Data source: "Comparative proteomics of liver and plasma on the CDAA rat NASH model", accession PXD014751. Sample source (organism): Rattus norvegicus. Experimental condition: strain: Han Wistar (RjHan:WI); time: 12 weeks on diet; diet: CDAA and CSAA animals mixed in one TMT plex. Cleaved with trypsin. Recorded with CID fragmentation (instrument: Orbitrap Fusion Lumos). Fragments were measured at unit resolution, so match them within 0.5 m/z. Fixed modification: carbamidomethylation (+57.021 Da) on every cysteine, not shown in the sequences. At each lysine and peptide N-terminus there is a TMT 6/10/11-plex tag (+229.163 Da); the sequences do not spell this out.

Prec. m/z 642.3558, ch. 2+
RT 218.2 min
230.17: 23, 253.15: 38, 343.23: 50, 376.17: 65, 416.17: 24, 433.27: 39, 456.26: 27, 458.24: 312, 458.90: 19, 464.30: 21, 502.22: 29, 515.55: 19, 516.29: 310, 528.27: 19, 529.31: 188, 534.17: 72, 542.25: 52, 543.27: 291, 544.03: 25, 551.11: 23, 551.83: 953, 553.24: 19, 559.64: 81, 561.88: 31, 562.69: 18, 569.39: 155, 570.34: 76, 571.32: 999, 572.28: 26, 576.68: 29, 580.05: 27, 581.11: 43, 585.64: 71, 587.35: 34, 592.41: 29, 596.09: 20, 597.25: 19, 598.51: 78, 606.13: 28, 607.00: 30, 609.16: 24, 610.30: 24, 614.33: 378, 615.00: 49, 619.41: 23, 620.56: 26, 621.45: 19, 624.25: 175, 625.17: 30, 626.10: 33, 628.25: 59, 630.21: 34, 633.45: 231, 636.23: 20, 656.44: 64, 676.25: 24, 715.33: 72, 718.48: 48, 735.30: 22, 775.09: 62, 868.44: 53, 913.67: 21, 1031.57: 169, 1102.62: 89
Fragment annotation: 253.15 = y2, 343.23 = b1, 416.17 = y3, 456.26 = b2, 569.39 = b3, 570.34 = b3 M+1, 628.25 = y5, 633.45 = parent-18^2, 656.44 = b4, 715.33 = y6, 868.44 = b6, 1031.57 = b7, 1102.62 = b8
Rank 1: LIISPDYAY
Conf.: probable, 90%
PTMs: only the fixed ones
Theoretical neutral mass: 1282.7012 Da
Error: -3.2 ppm
Protein: Peptidyl-prolyl cis-trans isomerase FKBP1A (Fkbp1a, Q62658)
Residues: 75-83
Measured neutral mass: 1282.697 Da
Peptide ends: one end was not made by the enzyme
Residues whose order the peaks leave open: P5-D6